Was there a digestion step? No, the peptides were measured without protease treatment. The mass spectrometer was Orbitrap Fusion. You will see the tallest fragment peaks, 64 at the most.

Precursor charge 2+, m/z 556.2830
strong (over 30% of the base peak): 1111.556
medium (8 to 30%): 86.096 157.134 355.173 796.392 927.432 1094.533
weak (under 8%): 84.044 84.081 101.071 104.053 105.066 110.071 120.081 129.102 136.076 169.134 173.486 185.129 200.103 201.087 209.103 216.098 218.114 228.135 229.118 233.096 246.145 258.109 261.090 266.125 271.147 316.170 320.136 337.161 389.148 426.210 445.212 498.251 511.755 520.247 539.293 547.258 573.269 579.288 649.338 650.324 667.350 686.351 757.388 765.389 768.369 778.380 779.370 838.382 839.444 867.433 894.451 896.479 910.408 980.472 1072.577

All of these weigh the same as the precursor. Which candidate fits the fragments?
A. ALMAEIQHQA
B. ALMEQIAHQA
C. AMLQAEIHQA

ALMEQIAHQA, option B. b and y ions matched to peaks: 9 for A, 15 for B and 7 for C.

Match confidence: confident, 99%
Peak identities:
1111.56,precursor+
927.43,y8+
157.13,a2+
86.10,imm. L/I
796.39,y7+
355.17,y3+
185.13,b2+
667.35,y6+
104.05,imm. M
110.07,imm. H
426.21,y4+
757.39,b7+
539.29,y5+
686.35,b6+
209.10,internal AH
894.45,b8+
573.27,b5+
650.32,y6-NH3+
389.15,internal MEQ
266.13,internal HQ
101.07,imm. Q
261.09,internal ME
511.76,b9++
84.04,imm. E-H2O
779.37,y7-NH3+
778.38,y7-H2O+
233.10,internal ME-CO
445.21,b4+
218.11,y2+
201.09,y2-NH3+
316.17,b3+
258.11,internal EQ
337.16,y3-H2O+
910.41,y8-NH3+
200.10,y2-H2O+